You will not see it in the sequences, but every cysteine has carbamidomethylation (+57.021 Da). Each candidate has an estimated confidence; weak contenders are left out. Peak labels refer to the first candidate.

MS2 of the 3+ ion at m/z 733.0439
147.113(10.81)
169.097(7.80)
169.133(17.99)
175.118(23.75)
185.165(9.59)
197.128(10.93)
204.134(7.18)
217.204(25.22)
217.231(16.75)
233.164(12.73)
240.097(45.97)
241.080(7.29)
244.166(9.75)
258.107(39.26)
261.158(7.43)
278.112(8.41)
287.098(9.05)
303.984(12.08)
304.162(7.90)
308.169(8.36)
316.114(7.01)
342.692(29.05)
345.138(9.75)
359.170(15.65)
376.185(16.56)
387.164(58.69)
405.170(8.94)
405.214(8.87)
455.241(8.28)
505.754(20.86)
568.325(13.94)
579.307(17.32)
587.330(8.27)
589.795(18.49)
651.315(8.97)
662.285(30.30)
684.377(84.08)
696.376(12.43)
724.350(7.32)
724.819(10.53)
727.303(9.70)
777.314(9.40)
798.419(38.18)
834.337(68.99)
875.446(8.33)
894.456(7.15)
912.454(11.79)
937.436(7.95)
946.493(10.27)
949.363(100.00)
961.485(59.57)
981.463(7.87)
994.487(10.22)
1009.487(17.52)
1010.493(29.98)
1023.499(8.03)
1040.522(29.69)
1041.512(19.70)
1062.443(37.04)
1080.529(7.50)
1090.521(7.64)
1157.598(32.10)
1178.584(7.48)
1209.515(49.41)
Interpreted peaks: 175.118 = y1 +R; 587.330 = y5; 684.377 = y6 +P; 342.692 = y6(2+); 798.419 = y7 +N; 961.485 = y8 +Y; 1157.598 = y10 +PV; 579.307 = y10(2+); 308.169 = b3 +GHL; 455.241 = b4 +F; 568.325 = b5 +L; 696.376 = b6 +Q; 912.454 = b8 +TD; 1040.522 = b9 +Q; 894.456 = b8-18; 1023.499 = b9-17; 345.138 = internal QTD
Peptide: GHLFLQTDQPVYNPGQQVR
Probability: 99%
PTMs: none; Error: +1.0 ppm; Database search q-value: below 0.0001; Source protein: Complement component 4A (C4A, A0AAA9S3H4); Residues: 139-157

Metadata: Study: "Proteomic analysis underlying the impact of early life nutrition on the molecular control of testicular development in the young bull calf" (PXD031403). Organism: Bos taurus. Sample conditions: material: testes parenchyma. The peptides result from digestion with trypsin. Note that the data were acquired on Q Exactive with HCD fragmentation.